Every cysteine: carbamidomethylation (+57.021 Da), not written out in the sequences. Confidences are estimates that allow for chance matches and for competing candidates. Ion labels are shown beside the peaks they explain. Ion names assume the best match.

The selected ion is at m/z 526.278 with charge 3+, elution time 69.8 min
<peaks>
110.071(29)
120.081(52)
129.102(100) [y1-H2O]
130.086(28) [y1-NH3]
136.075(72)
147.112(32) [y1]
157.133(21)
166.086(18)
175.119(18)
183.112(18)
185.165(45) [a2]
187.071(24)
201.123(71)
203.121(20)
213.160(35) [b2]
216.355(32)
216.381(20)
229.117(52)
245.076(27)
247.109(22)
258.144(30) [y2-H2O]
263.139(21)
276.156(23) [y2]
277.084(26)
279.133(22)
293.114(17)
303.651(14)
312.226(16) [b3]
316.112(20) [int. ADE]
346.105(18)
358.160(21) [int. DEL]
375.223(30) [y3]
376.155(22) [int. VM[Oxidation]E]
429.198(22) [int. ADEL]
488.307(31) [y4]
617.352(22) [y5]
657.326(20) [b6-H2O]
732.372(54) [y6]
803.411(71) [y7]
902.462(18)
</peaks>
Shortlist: {"VLVM[Oxidation]ESVADELVEK": "almost certain"}
Modifications: oxidation on M4 | Explained intensity: 50% | Bond coverage: 9 of 13 | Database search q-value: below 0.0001 | Protein: NADP-dependent glyceraldehyde-3-phosphate dehydrogenase (gapN, Q59931) | Position in protein: 290-303 | Precursor neutral mass: 1575.812 Da

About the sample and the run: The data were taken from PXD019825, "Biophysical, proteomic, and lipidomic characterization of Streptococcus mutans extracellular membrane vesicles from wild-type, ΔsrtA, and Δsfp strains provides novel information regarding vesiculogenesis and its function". organism=Streptococcus mutans serotype C. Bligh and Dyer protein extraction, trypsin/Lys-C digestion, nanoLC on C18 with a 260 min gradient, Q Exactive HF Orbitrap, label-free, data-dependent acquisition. Proteolysis: trypsin. Measured on Q Exactive HF.